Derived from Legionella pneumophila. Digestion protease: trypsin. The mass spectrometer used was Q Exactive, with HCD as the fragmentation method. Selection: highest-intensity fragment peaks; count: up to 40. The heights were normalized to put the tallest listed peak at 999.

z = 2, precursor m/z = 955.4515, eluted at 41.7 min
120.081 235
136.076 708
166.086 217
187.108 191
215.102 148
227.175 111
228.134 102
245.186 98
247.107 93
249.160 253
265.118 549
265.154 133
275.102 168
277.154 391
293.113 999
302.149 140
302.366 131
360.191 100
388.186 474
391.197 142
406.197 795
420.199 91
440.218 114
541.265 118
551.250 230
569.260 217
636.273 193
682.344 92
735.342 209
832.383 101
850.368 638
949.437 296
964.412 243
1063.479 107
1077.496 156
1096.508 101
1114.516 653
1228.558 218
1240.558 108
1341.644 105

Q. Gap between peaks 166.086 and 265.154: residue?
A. Gap: 99.068 | Match: valine (V) | Residue mass: 99.068

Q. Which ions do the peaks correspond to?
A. 120.081 is immonium F, 136.076 is immonium Y, 166.086 is y1, 187.108 is internal-DV-CO, 215.102 is internal-DV, 228.134 is internal-LN, 249.160 is internal-YL-CO, 265.118 is a2, 265.154 is y2, 275.102 is b2-H2O, 277.154 is internal-YL, 293.113 is b2, 388.186 is b3-H2O, 391.197 is internal-YLN, 406.197 is b3, 420.199 is internal-PGQH, 440.218 is internal-YLY, 541.265 is a4, 551.250 is b4-H2O, 569.260 is b4, 636.273 is internal-PGQHTD, 682.344 is b5, 832.383 is y7, 1096.508 is y10-H2O, 1114.516 is y10, 1228.558 is y11, 1341.644 is y12

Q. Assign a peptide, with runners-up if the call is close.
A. EYLYLNPGQHTDVDVF
Confidence: firm, 99%

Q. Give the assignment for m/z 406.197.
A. The ion b3 accounts for m/z 406.197: the first 3 residues (EYL), charge 1+.

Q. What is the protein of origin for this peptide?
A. Type II secretion system core protein G (gspG, A0AAN5Q898), residues 101 to 116; the same sequence is also encoded elsewhere (other genes: 1).

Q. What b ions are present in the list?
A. b2, b3, b4 and b5.